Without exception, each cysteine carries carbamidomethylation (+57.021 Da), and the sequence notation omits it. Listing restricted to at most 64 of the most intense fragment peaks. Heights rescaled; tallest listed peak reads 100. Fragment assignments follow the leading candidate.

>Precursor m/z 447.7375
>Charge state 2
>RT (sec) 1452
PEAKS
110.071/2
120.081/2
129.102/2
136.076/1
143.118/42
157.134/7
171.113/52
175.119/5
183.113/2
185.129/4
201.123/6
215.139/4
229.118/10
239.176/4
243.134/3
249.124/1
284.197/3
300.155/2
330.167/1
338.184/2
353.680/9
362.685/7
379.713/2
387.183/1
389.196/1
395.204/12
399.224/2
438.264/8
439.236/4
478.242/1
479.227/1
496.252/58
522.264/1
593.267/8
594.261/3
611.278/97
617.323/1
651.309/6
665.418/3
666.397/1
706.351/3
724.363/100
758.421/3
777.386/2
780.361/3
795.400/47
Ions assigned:
- 175.119: y1 +R
- 338.184: y2 +Y
- 395.204: y3 +G
- 496.252: y4 +T
- 611.278: y5 +D
- 724.363: y6 +I
- 362.685: y6^2
- 795.400: y7 +A
- 171.113: b2 +VA
- 284.197: b3 +I
- 399.224: b4 +D
- 478.242: y4-H2O
- 479.227: y4-NH3
- 593.267: y5-H2O
- 706.351: y6-H2O
- 353.680: y6-H2O^2
- 777.386: y7-H2O
- 389.196: y7-H2O^2
- 143.118: a2
- 157.134: int AI-CO
- 185.129: int AI
- 201.123: int ID-CO
- 229.118: int ID
- 300.155: int AID
- 330.167: int IDT
- 136.076: imm. Y
Best match: VAIDTGYR
Certainty: 0.99
Modified residues: none
Share of listed intensity explained: 90%
Backbone bonds with an ion: 7 of 7
Observed mass: 893.460 Da
Residues whose order the peaks leave open: none

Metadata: Sample conditions: run type: standard. Precursor fragmentation: HCD. Material: synthetic peptides.